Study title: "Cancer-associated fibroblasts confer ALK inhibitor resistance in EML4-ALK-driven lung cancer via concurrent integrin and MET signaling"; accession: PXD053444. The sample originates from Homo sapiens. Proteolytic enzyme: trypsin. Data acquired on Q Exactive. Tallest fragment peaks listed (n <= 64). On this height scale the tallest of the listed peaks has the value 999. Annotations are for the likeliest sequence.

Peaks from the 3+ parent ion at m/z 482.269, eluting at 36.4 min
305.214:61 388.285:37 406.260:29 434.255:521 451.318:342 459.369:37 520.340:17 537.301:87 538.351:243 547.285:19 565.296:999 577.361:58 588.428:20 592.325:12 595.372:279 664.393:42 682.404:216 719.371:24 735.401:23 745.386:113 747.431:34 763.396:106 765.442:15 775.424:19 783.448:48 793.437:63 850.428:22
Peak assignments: 305.21 = intact tag | 406.26 = a1 | 434.26 = b1 | 451.32 = y1 | 520.34 = y2-H2O | 537.30 = a2 | 538.35 = y2 | 547.29 = b2-H2O | 565.30 = b2 | 577.36 = y3-H2O | 595.37 = y3 | 664.39 = y4-H2O | 682.40 = y4 | 735.40 = a4 | 745.39 = b4-H2O | 763.40 = b4 | 765.44 = y5-H2O | 783.45 = y5 | 850.43 = b5
Suggested sequence: [+304.2071]-EMPTSGSK[+304.2071]
Conf.: very high, 99%
Other possibilities: nothing close
Modified residues: a TMTpro tag on the N-terminus and a TMTpro tag on K8
Molecular formula: C49[13C]14H107N11[15N]4O20S
Theoretical neutral mass: 1443.7889 Da
Matched intensity: 93%
Bond coverage: 7 of 7
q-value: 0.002
Source protein: Bifunctional glutamate/proline--tRNA ligase (EPRS1, P07814)
Residues: 709-716
Precursor neutral mass: 1443.785 Da